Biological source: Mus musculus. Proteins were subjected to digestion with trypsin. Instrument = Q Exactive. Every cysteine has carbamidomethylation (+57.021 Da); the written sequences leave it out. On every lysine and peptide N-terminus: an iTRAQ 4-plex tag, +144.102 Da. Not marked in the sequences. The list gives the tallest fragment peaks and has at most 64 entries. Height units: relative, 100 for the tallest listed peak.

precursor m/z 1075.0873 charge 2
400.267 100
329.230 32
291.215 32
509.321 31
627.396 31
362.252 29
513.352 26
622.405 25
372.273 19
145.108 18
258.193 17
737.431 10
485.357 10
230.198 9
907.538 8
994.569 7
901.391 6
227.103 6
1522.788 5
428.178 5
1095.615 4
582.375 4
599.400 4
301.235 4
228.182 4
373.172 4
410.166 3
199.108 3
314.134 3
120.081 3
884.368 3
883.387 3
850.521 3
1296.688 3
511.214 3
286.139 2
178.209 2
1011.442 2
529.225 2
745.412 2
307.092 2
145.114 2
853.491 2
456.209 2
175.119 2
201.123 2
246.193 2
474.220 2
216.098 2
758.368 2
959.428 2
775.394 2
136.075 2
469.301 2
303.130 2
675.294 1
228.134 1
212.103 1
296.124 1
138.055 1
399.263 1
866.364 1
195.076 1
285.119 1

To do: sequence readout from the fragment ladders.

The neutral mass is 2148.160 Da for the 2+ precursor at m/z 1075.0873.

y ions: C-terminus first, starting mass water plus a proton (19.018):
y1 291.215: +272.197 = K(+144.10)
y2 362.252: +71.037 = A
y3 509.321: +147.069 = F
y4 622.405: +113.084 = L/I
y5 737.431: +115.026 = D
y6 850.521: +113.090 = L/I
y7 907.538: +57.017 = G
y8 994.569: +87.031 = S
y9 1095.615: +101.046 = T
y11 1296.688: +201.073 = a gap (could be N + S, in either order)
y13 1522.788: +226.100 = a gap (could be E + P, in either order)
Subtract the last y ion from the whole peptide (MH+): 626.38 = a gap, left open

We read the b series from the N-terminus, starting from a proton (1.007):
b1 258.193: +257.186 = L/I with the terminal +144.10
b2 329.230: +71.037 = A
b3 400.267: +71.037 = A
b4 513.352: +113.085 = L/I
b5 627.396: +114.044 = N
b7 853.491: +226.095 = a gap (could be E + P, in either order)

So far the sequence reads LAALN[226.095][201.073]TSGLDLFAK, with masses in place of the unread parts. L stands for leucine or isoleucine, which have the same mass.

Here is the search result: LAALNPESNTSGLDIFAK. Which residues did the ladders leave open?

- PE: calculated 226.095, observed 226.095
- SN: calculated 201.075, observed 201.073
Total: 2148.167 Da calculated, 2148.160 Da from the precursor.

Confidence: 99%
Assignments:
mz,ion
120.081,imm(F)
145.108,whole tag
199.108,PE-28 internal
212.103,NP internal
216.098,NT internal
227.103,PE internal
228.134,LN internal
230.198,a1
258.193,b1
285.119,SNT-18 internal
286.139,GLD internal
291.215,y1
296.124,PES-18 internal
301.235,a2
303.130,SNT internal
314.134,PES internal
329.230,b2
362.252,y2
372.273,a3
373.172,SGLD internal
400.267,b3
428.178,NPES internal
485.357,a4
509.321,y3
513.352,b4
529.225,PESNT internal
599.400,a5
622.405,y4
627.396,b5
737.431,y5
850.521,y6
853.491,b7
907.538,y7
994.569,y8
1095.615,y9
1296.688,y11
1522.788,y13